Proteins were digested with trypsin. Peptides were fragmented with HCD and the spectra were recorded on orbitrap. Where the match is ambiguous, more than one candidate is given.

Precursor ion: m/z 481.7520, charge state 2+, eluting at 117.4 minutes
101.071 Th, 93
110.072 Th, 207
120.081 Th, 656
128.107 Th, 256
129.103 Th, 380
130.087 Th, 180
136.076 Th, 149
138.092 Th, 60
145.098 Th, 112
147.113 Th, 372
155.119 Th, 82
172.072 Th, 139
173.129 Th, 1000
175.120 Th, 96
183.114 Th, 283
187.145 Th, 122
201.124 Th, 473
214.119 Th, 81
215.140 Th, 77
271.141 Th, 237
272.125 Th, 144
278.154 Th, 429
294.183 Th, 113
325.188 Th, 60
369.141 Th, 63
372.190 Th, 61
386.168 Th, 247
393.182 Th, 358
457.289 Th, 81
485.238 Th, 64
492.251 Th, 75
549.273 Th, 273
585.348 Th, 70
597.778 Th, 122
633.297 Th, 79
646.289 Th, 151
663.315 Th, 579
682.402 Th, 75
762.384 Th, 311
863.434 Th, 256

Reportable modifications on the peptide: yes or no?
No reportable modification.

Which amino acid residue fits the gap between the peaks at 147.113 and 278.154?
Delta = 131.041; match: methionine (M) (residue mass 131.040).

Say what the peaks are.
y1-H2O (129.103); y1-NH3 (130.087); y1 (147.113); internal NG (172.072); a2 (173.129); b2-H2O (183.114); b2 (201.124); internal VN (214.119); internal VNG (271.141); internal GVD (272.125); y2 (278.154); internal TVNG (372.190); internal NGVD (386.168); y3 (393.182); y4 (492.251); y5 (549.273); y6-NH3 (646.289); y6 (663.315); y7 (762.384); y8 (863.434)

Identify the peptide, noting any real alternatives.
VTVNGVDMK (very strong)

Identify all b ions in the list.
b2.

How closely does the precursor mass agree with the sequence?
Calculated m/z: 481.7524; error: -0.9 ppm.